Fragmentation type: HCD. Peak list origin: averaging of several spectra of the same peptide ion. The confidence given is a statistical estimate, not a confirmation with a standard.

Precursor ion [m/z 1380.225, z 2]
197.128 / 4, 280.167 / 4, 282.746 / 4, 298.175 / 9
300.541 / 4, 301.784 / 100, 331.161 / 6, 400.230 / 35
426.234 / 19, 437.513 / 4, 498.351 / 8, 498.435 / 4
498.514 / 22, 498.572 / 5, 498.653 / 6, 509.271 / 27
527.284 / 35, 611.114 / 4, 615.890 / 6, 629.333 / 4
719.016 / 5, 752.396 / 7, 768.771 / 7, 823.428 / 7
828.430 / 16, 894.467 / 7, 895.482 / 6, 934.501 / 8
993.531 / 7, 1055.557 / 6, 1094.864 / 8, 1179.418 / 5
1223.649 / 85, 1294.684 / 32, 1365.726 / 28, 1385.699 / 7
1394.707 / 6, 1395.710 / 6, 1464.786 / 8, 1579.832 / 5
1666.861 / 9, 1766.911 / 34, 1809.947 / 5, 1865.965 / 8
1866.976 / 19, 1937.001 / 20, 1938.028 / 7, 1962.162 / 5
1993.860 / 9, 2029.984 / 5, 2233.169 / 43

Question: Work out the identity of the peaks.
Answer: 400.230: y_3+ +PQR, 629.333: y_5+ +TQ, 828.430: y_7+ +AQ, 1055.557: y_9+ +QV, 1223.649: y_11+ +PA, 1294.684: y_12+ +A, 1365.726: y_13+ +A, 1464.786: y_14+ +V, 1766.911: y_17+ +TSN, 1865.965: y_18+ +V, 1937.001: y_19+ +A, 2233.169: y_22+ +PQA, 197.128: b_2+ +PV, 298.175: b_3+ +T, 426.234: b_4+ +Q, 527.284: b_5+ +T, 752.396: b_7+ +PQ, 823.428: b_8+ +A, 894.467: b_9+ +A, 993.531: b_10+ +V, 280.167: b_3-H2O+, 509.271: b_5-H2O+, 331.161: internal-TQT, 895.482: b_9+ 13C, 1938.028: y_19+ 13C

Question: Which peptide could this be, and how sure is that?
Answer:
1. PVTQTPQAAVTSNVAAPAQVAQTQPQR (confidence 99%)

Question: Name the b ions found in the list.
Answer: b2, b3, b4, b5, b7, b8, b9 and b10.

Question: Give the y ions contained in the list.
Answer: y3, y5, y7, y9, y11, y12, y13, y14, y17, y18, y19 and y22.

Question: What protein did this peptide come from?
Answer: Chromosomal replication initiator protein DnaA (dnaA, P03004), residues 82 to 108.

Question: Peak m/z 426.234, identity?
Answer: The peak at m/z 426.234 comes from b_4+, that is, the first 4 residues (PVTQ), charge 1+.